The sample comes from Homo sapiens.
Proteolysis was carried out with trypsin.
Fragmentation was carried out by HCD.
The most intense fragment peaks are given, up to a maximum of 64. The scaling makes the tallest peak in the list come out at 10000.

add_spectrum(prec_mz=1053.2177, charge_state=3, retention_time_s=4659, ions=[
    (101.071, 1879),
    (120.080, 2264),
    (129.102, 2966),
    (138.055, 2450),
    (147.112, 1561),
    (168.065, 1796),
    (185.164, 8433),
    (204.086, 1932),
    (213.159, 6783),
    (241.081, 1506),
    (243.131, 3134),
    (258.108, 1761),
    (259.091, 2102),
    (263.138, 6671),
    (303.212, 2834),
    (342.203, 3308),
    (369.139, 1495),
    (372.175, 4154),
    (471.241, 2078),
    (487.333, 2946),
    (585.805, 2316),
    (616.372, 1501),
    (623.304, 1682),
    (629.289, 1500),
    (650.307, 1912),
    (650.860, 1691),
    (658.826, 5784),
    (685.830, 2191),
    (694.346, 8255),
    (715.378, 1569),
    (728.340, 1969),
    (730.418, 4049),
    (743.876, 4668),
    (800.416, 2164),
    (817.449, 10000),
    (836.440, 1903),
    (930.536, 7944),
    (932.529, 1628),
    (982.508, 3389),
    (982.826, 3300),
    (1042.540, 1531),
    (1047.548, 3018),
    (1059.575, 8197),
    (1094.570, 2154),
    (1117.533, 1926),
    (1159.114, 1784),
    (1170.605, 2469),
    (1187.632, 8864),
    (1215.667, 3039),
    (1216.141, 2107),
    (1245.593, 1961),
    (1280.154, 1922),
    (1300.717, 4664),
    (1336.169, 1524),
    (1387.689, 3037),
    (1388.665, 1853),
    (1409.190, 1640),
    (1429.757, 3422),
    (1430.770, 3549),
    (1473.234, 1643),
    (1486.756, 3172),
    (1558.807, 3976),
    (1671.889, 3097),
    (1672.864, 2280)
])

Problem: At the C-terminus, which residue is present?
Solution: Residue: lysine (K).

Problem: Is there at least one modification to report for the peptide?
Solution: No.

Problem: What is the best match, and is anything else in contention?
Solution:
1) LVEEQENKFQAAVLEELQELSNEALRK | 99%

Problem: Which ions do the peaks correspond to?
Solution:
147.112 → y1 +K
303.212 → y2 +R
487.333 → y4 +AL
616.372 → y5 +E
730.418 → y6 +N
817.449 → y7 +S
930.536 → y8 +L
1059.575 → y9 +E
1187.632 → y10 +Q
1300.717 → y11 +L
650.860 → y11²⁺
1429.757 → y12 +E
715.378 → y12²⁺
1558.807 → y13 +E
1671.889 → y14 +L
836.440 → y14²⁺
1094.570 → y19²⁺
1215.667 → y21²⁺ +NK
1280.154 → y22²⁺ +E
1473.234 → y25²⁺ +EEQ
213.159 → b2 +LV
342.203 → b3 +E
471.241 → b4 +E
728.340 → b6 +QE
1117.533 → b9 +NKF
1245.593 → b10 +Q
623.304 → b10²⁺
658.826 → b11²⁺ +A
1387.689 → b12 +A
694.346 → b12²⁺
1486.756 → b13 +V
743.876 → b13²⁺
800.416 → b14²⁺ +L
1336.169 → b23²⁺
129.102 → y1-H2O
1042.540 → y9-NH3
1170.605 → y10-NH3
585.805 → y10-NH3²⁺
650.307 → b11-NH3²⁺
685.830 → b12-NH3²⁺
185.164 → a2
1047.548 → prec-NH3³⁺
241.081 → internal-EE-H2O
243.131 → internal-LE
258.108 → internal-EQ
259.091 → internal-EE
372.175 → internal-LEE
101.071 → imm(Q)
120.080 → imm(F)
1430.770 → y12 M+1

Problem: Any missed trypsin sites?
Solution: 2: after K8 and R26.

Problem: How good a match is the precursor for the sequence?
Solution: Compared with the calculated m/z (1053.2174), the error amounts to +0.3 ppm.